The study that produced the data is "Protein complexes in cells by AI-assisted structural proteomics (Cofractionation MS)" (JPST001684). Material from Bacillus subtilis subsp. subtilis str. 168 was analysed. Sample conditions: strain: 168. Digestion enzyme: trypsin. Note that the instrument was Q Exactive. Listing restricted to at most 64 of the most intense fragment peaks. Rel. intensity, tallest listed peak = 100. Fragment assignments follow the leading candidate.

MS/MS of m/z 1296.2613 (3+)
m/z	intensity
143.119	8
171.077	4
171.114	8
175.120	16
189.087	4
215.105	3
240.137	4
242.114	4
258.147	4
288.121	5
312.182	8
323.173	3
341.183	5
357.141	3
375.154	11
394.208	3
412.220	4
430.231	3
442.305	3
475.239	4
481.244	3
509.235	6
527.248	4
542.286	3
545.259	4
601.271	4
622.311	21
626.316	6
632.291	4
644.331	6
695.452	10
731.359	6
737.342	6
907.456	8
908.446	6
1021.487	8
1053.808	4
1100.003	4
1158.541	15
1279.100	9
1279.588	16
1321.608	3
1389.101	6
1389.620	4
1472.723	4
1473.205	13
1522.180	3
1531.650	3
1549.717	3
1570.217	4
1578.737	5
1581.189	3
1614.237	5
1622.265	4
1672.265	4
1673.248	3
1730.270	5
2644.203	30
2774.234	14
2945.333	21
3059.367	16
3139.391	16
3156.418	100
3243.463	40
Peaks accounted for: 175.120 [y1 +R], 312.182 [y2 +H], 475.239 [y3 +Y], 622.311 [y4 +F], 737.342 [y5 +D], 907.456 [y7 +GI], 1549.717 [y12], 1279.100 [y21^2], 2644.203 [y22 +S], 2945.333 [y25 +GIM], 3059.367 [y26 +N], 3156.418 [y27 +P], 1578.737 [y27^2], 3243.463 [y28 +S], 1622.265 [y28^2], 171.114 [b2 +GL], 258.147 [b3 +S], 430.231 [b5 +TA], 545.259 [b6 +D], 644.331 [b7 +V], 731.359 [b8 +S], 3139.391 [y27-NH3], 1570.217 [y27-NH3^2], 240.137 [b3-H2O], 341.183 [b4-H2O], 412.220 [b5-H2O], 527.248 [b6-H2O], 626.316 [b7-H2O], 143.119 [a2], 171.077 [int(ST-H2O)], 189.087 [int(ST)], 215.105 [int(DV)], 288.121 [int(TAD)], 375.154 [int(STAD)]
Suggested sequence: GLSTADVSPNGIMSPFDESMTSLNLYHDGIDFYHR (99%)
Theoretical neutral mass: 3885.7614 Da
Intensity explained: 70%
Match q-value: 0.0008
Taxon: Bacillus subtilis
Stretches of unproven order: G1-L2, T4-A5, G11-M13, P15-L23, N24-D28, G29-I30